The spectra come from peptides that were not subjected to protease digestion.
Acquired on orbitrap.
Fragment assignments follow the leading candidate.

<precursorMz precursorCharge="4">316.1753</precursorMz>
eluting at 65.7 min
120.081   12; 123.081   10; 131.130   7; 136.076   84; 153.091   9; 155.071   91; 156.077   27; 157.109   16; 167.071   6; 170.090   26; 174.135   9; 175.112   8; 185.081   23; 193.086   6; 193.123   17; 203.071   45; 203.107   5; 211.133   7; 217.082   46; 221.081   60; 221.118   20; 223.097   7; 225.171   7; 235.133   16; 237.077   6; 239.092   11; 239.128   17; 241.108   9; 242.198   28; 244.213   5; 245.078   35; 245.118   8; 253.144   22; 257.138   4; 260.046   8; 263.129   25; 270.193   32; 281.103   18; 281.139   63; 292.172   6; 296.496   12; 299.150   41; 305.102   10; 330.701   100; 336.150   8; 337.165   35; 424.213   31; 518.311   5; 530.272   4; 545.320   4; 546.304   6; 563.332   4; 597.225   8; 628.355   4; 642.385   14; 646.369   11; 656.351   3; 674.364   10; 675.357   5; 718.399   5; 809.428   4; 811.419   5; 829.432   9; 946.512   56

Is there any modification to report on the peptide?
Negative.

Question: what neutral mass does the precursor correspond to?
That works out to 1260.672 Da: (m/z − 1.00728) × 4.

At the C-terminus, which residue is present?
Histidine (H)

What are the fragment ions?
156.077 y1 | 829.432 y6 | 270.193 b2 | 718.399 b5 | 811.419 y6-H2O | 242.198 a2 | 120.081 imm F | 136.076 imm Y

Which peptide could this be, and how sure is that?
RLYERLFQH
Confidence: 95%
Not ruled out: none in contention

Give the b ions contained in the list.
b2 and b5.

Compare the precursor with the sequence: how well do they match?
From the calculated m/z, 316.1755, an error of -0.5 ppm follows.